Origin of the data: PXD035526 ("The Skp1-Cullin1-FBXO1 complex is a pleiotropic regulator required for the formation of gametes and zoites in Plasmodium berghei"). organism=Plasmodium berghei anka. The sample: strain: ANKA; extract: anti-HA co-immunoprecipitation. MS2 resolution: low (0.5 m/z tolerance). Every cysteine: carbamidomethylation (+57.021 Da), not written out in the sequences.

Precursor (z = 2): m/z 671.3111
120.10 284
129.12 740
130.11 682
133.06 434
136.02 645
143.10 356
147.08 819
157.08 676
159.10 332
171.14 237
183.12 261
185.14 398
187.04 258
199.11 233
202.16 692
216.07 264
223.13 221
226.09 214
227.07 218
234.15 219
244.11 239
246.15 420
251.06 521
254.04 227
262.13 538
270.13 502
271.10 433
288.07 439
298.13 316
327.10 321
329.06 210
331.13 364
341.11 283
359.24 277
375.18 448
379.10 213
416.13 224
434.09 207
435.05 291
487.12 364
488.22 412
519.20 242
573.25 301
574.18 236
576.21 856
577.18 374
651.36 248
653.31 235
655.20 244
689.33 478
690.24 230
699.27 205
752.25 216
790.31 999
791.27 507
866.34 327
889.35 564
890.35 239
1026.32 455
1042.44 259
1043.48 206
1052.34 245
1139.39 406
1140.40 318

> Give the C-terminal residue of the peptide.
K, lysine.

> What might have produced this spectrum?
EWCNTYLIDK - 99%

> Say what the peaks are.
147.08 is y1, 262.13 is y2, 375.18 is y3, 488.22 is y4, 651.36 is y5, 752.25 is y6, 866.34 is y7, 1026.32 is y8, 129.12 is y1-18, 244.11 is y2-18, 298.13 is b2-18, 288.07 is a2, 136.02 is imm Y, 159.10 is imm W

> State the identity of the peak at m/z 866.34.
The annotation at m/z 866.34 is y7, which stands for the last 7 residues (NTYLIDK), charge 1+.

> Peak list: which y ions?
y1, y2, y3, y4, y5, y6, y7 and y8.